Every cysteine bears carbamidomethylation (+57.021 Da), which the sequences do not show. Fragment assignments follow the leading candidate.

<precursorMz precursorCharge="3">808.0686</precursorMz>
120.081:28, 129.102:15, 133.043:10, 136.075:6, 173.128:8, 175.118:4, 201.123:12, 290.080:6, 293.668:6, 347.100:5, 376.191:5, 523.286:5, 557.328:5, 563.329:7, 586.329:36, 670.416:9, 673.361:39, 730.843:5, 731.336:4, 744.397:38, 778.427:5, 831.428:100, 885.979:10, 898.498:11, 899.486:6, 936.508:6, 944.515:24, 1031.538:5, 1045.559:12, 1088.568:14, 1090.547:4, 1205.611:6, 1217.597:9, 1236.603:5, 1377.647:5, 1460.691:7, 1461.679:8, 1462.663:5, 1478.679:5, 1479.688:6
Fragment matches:
175.118	y1
376.191	y3
586.329	y5
293.668	y5(2+)
673.361	y6
744.397	y7
831.428	y8
944.515	y9
1031.538	y10
1088.568	y11
1217.597	y12
1377.647	y13
557.328	b5
670.416	b6
898.498	b8
1045.559	b9
523.286	b9(2+)
1478.679	b13
1460.691	b13-H2O
1461.679	b13-NH3
730.843	b13-H2O(2+)
731.336	b13-NH3(2+)
173.128	internal LS-CO
201.123	internal LS
290.080	internal CE
347.100	internal CEG
120.081	imm. F
133.043	imm. C(cam)
1479.688	b13 isotope
Suggested sequence: KLSIDINNFCEGSISASPLNSR (confident)
Calculated monoisotopic mass: 2421.1958 Da | Precursor error: -4.9 ppm | Matched intensity: 85% | From protein: E3 ubiquitin-protein ligase RNF168 (RNF168, Q8IYW5) | Location: 181-202 | Order not shown by the fragments: K1-D5, P18-L19, N20-S21

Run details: The sample was prepared from Homo sapiens. Protease used: trypsin. The experiment used HCD for fragmentation.